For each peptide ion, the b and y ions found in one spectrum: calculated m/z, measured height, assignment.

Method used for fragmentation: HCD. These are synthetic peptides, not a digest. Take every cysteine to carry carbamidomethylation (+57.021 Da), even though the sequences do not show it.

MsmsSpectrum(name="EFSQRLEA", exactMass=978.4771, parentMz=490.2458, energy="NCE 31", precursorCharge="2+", peak_list={703.373: (100.0, "y6+"), 488.283: (24.0, "y4+"), 616.341: (16.0, "y5+"), 850.442: (7.0, "y7+"), 277.118: (4.0, "b2+"), 648.310: (4.0, "b5+"), 761.394: (4.0, "b6+")})

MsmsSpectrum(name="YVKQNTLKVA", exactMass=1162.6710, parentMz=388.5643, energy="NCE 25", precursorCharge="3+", peak_list={451.277: (100.0, "y8++"), 500.811: (91.8, "y9++"), 430.302: (31.2, "y4+"), 317.218: (22.9, "y3+"), 189.123: (19.7, "y2+"), 263.139: (18.0, "b2+"), 773.452: (13.1, "y7+"), 531.350: (9.8, "y5+"), 519.293: (8.2, "b4+"), 633.336: (6.6, "b5+"), 645.393: (6.6, "y6+"), 367.695: (4.9, "b6++"), 537.819: (4.9, "b9++"), 847.467: (4.9, "b7+"), 266.179: (3.3, "y5++"), 391.234: (3.3, "b3+"), 488.285: (3.3, "b8++"), 734.383: (3.3, "b6+"), 215.655: (1.6, "y4++"), 317.171: (1.6, "b5++")})

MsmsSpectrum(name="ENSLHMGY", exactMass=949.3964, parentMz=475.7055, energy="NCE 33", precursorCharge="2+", peak_list={182.081: (100.0, "y1+"), 507.202: (64.0, "y4+"), 239.103: (47.0, "y2+"), 707.318: (29.0, "y6+"), 620.286: (14.0, "y5+"), 370.143: (10.0, "y3+"), 244.093: (7.0, "b2+"), 821.361: (6.0, "y7+"), 581.268: (5.0, "b5+"), 354.163: (3.0, "y6++"), 411.184: (3.0, "y7++"), 769.330: (3.0, "b7+"), 331.125: (2.0, "b3+"), 712.308: (1.0, "b6+")})

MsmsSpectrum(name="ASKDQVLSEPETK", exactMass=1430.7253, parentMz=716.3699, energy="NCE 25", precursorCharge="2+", peak_list={474.256: (100.0, "y4+"), 803.415: (80.0, "y7+"), 690.330: (72.0, "y6+"), 637.335: (65.0, "y11++"), 1145.568: (53.0, "y10+"), 629.325: (45.0, "b6+"), 958.484: (45.0, "b9+"), 248.160: (40.0, "y2+"), 742.409: (37.0, "b7+"), 902.483: (37.0, "y8+"), 402.198: (29.0, "b4+"), 1030.542: (26.0, "y9+"), 680.851: (25.0, "y12++"), 530.257: (23.0, "b5+"), 1184.579: (21.0, "b11+"), 603.298: (19.0, "y5+"), 829.441: (13.0, "b8+"), 147.113: (12.0, "y1+"), 287.171: (11.0, "b3+"), 1285.627: (5.0, "b12+"), 1273.663: (3.0, "y11+"), 159.076: (2.0, "b2+"), 377.203: (2.0, "y3+"), 592.793: (2.0, "b11++"), 643.317: (2.0, "b12++")})

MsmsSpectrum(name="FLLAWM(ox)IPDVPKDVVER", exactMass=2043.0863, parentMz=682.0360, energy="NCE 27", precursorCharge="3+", peak_list={835.932: (100.0, "y14++"), 892.474: (97.0, "y15++"), 800.414: (96.0, "y13++"), 261.160: (65.0, "b2+"), 707.374: (50.0, "y12++"), 1153.621: (50.0, "y10+"), 577.314: (41.0, "y10++"), 374.244: (28.0, "b3+"), 633.856: (26.0, "y11++"), 842.473: (18.0, "y7+"), 445.281: (12.0, "b4+"), 421.740: (9.0, "y7++"), 471.274: (8.0, "y8++"), 949.016: (6.0, "y16++"), 941.541: (5.0, "y8+"), 1266.705: (5.0, "y11+"), 502.298: (4.0, "y4+"), 778.396: (4.0, "b6+"), 175.119: (3.0, "y1+"), 617.325: (3.0, "y5+"), 891.480: (3.0, "b7+"), 528.788: (2.0, "y9++"), 1056.568: (2.0, "y9+"), 403.230: (1.0, "y3+"), 714.391: (1.0, "b12++"), 1103.559: (1.0, "b9+"), 1413.741: (1.0, "y12+")})

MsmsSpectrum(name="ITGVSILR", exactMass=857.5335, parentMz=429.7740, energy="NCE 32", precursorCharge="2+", peak_list={644.409: (100.0, "y6+"), 745.457: (77.0, "y7+"), 488.319: (31.0, "y4+"), 175.119: (19.0, "y1+"), 215.139: (14.0, "b2+"), 587.388: (9.0, "y5+"), 401.287: (5.0, "y3+"), 288.203: (4.0, "y2+"), 272.160: (1.0, "b3+")})

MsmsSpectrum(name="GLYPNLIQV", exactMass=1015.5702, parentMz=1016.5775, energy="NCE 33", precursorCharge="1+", peak_list={658.356: (100.0, "b6+"), 683.409: (75.0, "y6+"), 246.145: (47.0, "y2+"), 334.176: (31.0, "b3+"), 771.440: (26.0, "b7+"), 359.229: (21.0, "y3+"), 545.272: (18.0, "b5+"), 846.472: (13.0, "y7+"), 171.113: (6.0, "b2+")})